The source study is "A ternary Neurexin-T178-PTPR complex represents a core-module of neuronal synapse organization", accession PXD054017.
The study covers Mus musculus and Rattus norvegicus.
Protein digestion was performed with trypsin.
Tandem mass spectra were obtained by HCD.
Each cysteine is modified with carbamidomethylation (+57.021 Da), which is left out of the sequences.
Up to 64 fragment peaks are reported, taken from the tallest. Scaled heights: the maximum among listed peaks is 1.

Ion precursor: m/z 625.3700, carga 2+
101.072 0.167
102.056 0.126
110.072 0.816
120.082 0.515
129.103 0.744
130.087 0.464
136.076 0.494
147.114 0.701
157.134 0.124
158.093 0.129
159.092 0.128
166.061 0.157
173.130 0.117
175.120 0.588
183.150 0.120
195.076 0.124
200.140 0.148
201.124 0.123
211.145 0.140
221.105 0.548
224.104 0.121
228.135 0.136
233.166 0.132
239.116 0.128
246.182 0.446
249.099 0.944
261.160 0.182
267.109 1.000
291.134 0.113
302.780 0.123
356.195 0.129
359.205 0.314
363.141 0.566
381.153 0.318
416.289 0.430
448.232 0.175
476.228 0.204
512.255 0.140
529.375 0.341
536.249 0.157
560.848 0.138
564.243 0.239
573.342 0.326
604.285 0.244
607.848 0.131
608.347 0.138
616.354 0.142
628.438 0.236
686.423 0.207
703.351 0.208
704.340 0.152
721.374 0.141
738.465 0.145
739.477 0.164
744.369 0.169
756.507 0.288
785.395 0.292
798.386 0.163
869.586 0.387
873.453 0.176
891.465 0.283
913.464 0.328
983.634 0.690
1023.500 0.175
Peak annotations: {"147.114": "y1", "246.182": "y2", "416.289": "y4", "529.375": "y5", "628.438": "y6", "756.507": "y7", "869.586": "y8", "983.634": "y9", "560.848": "y10^2", "267.109": "b2", "381.153": "b3", "721.374": "b6", "891.465": "b8", "129.103": "y1-H2O", "130.087": "y1-NH3", "739.477": "y7-NH3", "249.099": "b2-H2O", "363.141": "b3-H2O", "476.228": "b4-H2O", "604.285": "b5-H2O", "703.351": "b6-H2O", "704.340": "b6-NH3", "873.453": "b8-H2O", "102.056": "a1", "239.116": "a2", "616.354": "p-H2O^2", "200.140": "NL-CO internal", "228.135": "NL internal", "356.195": "NLQ internal", "101.072": "imm Q", "110.072": "imm H"}
Leading candidate: EHNLQVLGLVK - confident, 99%
Modified residues: none
Error: +5.1 ppm
Backbone bonds with an ion: 10 of 10
Observed mass: 1248.725 Da
Order taken from the database: none